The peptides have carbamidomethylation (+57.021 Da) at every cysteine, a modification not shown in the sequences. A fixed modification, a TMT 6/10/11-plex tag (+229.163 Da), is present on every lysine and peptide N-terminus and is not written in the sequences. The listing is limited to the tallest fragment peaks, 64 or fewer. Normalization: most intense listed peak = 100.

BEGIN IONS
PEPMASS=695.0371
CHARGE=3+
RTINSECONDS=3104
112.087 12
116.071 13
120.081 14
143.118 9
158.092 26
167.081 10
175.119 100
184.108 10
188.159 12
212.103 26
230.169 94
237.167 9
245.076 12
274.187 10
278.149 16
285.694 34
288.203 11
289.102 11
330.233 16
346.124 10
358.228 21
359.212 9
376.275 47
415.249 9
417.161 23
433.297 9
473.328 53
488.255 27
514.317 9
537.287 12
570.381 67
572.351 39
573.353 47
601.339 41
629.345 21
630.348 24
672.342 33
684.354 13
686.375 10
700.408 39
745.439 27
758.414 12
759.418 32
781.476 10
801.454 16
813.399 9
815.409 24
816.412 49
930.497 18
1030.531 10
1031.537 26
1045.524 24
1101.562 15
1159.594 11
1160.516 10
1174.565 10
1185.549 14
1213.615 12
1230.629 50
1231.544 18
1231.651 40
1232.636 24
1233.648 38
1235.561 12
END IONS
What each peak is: 376.275 -> y1+ +K; 473.328 -> y2+ +P; 237.167 -> y2++; 570.381 -> y3+ +P; 285.694 -> y3++; 781.476 -> y5+ +PN; 359.212 -> b1+ +E; 488.255 -> b2+ +E; 601.339 -> b3+ +L; 700.408 -> b4+ +V; 801.454 -> b5+ +T; 930.497 -> b6+ +E; 1045.524 -> b7+ +D; 1174.565 -> b8+ +E; 346.124 -> TED internal; 230.169 -> whole tag
Candidate peptides:
- EELVTEDEQPNPPK [0.99]
Modified residues: only the fixed ones | Elemental formula: C85[13C]8H149N19[15N]2O32 | Monoisotopic mass: 2082.0887 Da | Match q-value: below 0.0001 | Residues the ladder does not order: P10-N11

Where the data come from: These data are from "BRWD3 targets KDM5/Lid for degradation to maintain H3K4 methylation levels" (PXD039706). The sample derives from Drosophila melanogaster. Experimental condition: material: embryos; time: 18-24 h after egg laying; extract: anti-HA immunoprecipitation; mixed conditions: BRWD3-HA IP and Oregon-R control IP, 3 replicates each. Digestion: trypsin. How were the spectra acquired? On Orbitrap Fusion, using HCD.